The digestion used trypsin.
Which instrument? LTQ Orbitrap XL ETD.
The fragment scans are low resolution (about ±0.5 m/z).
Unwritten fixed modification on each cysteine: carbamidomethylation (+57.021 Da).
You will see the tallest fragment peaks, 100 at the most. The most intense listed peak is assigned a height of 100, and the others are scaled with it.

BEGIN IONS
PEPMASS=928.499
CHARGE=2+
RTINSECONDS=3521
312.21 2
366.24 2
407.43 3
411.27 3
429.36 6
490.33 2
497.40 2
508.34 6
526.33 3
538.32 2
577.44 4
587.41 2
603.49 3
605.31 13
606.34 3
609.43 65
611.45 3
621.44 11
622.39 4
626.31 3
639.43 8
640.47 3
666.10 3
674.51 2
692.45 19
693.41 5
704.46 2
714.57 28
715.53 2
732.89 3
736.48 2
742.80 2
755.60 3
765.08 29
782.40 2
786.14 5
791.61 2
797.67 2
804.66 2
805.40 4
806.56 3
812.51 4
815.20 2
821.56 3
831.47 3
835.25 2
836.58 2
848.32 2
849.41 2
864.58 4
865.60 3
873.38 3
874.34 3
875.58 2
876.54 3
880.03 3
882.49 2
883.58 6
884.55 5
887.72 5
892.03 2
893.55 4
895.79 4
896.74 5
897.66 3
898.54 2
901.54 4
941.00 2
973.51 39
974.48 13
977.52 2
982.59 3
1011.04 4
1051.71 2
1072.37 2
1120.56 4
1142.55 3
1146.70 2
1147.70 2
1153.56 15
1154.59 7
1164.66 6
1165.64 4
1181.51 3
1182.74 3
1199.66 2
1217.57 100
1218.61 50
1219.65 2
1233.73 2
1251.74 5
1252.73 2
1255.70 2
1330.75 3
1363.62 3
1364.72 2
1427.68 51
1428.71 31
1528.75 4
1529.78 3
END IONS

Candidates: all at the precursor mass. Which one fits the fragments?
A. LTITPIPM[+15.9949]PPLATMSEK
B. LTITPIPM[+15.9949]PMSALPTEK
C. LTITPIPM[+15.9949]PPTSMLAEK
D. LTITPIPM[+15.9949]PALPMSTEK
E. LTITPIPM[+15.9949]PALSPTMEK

E, that is, LTITPIPM[+15.9949]PALSPTMEK. For the b and y ions, the match counts are 17 for A, 18 for B, 17 for C, 21 for D and 25 for E.

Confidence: 0.99
What each peak is:
y5	605.31
y6	692.45
y7	805.40
y8	876.54
y9	973.51
y10	1120.56
y11	1217.57
y11^2+	609.43
y13	1427.68
y13^2+	714.57
y14	1528.75
y14^2+	765.08
b4	429.36
b5	526.33
b6	639.43
b7	736.48
b8	883.58
b10	1051.71
b11	1164.66
b12	1251.74
y4-H2O	490.33
y5-H2O	587.41
y11-H2O	1199.66
b4-H2O	411.27
b6-H2O	621.44
b11-H2O	1146.70
b12-H2O	1233.73
a6	611.45
y5 13C	606.34
b6-H2O 13C	622.39
b6 13C	640.47
y6 13C	693.41
y9 13C	974.48
b11 13C	1165.64
y11 13C	1218.61
b12 13C	1252.73
y13 13C	1428.71
y14 13C	1529.78